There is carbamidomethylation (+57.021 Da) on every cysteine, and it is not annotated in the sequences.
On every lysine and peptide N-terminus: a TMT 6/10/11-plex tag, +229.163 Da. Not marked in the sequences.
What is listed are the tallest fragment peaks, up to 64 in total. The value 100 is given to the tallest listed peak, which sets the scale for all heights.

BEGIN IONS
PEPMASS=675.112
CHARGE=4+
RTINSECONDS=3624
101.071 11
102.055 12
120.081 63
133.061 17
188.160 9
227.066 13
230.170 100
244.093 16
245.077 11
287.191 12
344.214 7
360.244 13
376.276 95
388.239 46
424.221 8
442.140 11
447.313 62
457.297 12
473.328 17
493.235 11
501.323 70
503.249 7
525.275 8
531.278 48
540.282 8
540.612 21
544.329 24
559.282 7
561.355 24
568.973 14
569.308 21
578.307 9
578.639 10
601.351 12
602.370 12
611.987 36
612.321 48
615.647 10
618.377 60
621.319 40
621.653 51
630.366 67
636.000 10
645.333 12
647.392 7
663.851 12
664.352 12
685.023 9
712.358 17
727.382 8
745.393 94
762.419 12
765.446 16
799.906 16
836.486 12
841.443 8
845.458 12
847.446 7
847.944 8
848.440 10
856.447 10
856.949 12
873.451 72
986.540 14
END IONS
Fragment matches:
- y1 +K, 376.276
- y2 +A, 447.313
- y3 +N, 561.355
- y4 +G, 618.377
- y5 +F, 765.446
- y6 +A, 836.486
- y10++, 663.851
- y13++ +SAN, 799.906
- y14++ +I, 856.447
- y19++++, 578.307
- b1 +G, 287.191
- b2 +T, 388.239
- b3 +L, 501.323
- b4 +E, 630.366
- b5 +D, 745.393
- b6 +Q, 873.451
- b7 +I, 986.540
- y3-NH3, 544.329
- y4-NH3, 601.351
- y7-H2O++, 493.235
- y11-NH3++, 712.358
- y14-H2O++, 847.446
- y14-NH3++, 847.944
- b5-H2O, 727.382
- a2, 360.244
- a3, 473.328
- a4, 602.370
- a6, 845.458
- internal-ED-H2O, 227.066
- internal-DQ, 244.093
- internal-ED, 245.077
- Q immonium, 101.071
- E immonium, 102.055
- F immonium, 120.081
- whole tag, 230.170
- y10++ M+1, 664.352
- y14-NH3++ M+1, 848.440
- y14++ M+1, 856.949
Best match: GTLEDQIISANPLLEAFGNAK plus a potassium ion in place of a proton (+37.956 Da), site not determined 90%
Precursor neutral mass: 2696.419 Da

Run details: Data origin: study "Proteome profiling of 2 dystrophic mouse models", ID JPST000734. Source organism: Mus musculus. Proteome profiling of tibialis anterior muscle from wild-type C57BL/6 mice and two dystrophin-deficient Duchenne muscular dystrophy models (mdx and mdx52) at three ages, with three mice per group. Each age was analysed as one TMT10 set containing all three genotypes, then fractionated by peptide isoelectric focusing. Sample details: strain: C57BL/6 background; material: tibialis anterior muscle; health: mixed: healthy and Duchenne muscular dystrophy models; time: 80 weeks of age; multiplexed genotypes: wild type, mdx, mdx52 (3 mice each); fraction: IEF fraction 26. The digesting enzyme was trypsin. Tandem mass spectra were obtained on Q Exactive by means of HCD fragmentation.